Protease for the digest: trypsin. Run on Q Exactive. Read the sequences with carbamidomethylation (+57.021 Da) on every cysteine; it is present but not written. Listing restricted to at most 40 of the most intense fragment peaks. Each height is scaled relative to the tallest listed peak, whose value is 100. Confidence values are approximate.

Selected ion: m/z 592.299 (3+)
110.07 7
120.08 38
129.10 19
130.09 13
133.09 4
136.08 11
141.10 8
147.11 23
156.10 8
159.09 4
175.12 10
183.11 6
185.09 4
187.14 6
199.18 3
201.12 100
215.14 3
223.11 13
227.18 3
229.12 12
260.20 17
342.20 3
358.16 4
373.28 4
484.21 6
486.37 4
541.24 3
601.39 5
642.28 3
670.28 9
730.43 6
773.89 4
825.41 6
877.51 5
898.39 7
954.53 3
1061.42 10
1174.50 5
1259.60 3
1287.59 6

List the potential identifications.
1. DIPRDDGEFEDLLIK, probability 99%

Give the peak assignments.
120.08 imm. F, 129.10 y1-H2O, 130.09 y1-NH3, 147.11 y1, 187.14 y3^2, 199.18 int LL-CO, 201.12 a2, 227.18 int LL, 229.12 b2, 260.20 y2, 342.20 int DLL, 358.16 int EDL, 373.28 y3, 484.21 int PRDD, 486.37 y4, 541.24 int PRDDG, 601.39 y5, 670.28 int PRDDGE, 730.43 y6, 773.89 y13^2, 877.51 y7, 898.39 b8, 1174.50 b10

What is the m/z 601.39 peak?
The ion y5 accounts for m/z 601.39: the last 5 residues (DLLIK), charge 1+.

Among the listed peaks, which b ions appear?
b2, b8 and b10.

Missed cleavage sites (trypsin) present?
Count: 1. Location: after R4.